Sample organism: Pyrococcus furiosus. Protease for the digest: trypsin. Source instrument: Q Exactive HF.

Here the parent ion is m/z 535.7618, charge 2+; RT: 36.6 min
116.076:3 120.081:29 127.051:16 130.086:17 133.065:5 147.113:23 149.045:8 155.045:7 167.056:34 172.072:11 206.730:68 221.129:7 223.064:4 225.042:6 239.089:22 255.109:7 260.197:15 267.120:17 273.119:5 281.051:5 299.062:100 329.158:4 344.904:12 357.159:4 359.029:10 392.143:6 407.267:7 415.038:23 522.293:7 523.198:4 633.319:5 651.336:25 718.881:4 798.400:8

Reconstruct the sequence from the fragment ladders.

A neutral mass of 1069.509 Da follows from the precursor at m/z 535.7618 with charge 2+.

Beginning at water plus a proton (19.018), read the y ions from the C-terminus:
y1 147.113: +128.095 = K
y2 260.197: +113.084 = L/I
y3 407.267: +147.070 = F
y4 522.293: +115.026 = D
y5 651.336: +129.043 = E
y6 798.400: +147.064 = F
How far from the last y ion to MH+? 272.12 = residues left unassigned

b series read N-terminus first; origin at a proton (1.007):
b2 172.072: +171.065 = a gap that may be G + N (this step gives no order)
b3 273.119: +101.047 = T

Reading, N- to C-terminus: [gap 171.065]TFEDFLK (unresolved stretches are given as masses). I and L are not distinguished.

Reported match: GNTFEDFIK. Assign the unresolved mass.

- GN: calculated 171.064, observed 171.065
The whole peptide comes to 1069.508 Da, against 1069.509 measured.

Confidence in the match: firm, 99%
Fragment annotation:
mz,ion
147.11,y1+
260.20,y2+
407.27,y3+
522.29,y4+
651.34,y5+
798.40,y6+
172.07,b2+
273.12,b3+
130.09,y1-NH3+
633.32,y5-H2O+
155.05,b2-NH3+
255.11,b3-H2O+
392.14,internal FED
120.08,imm F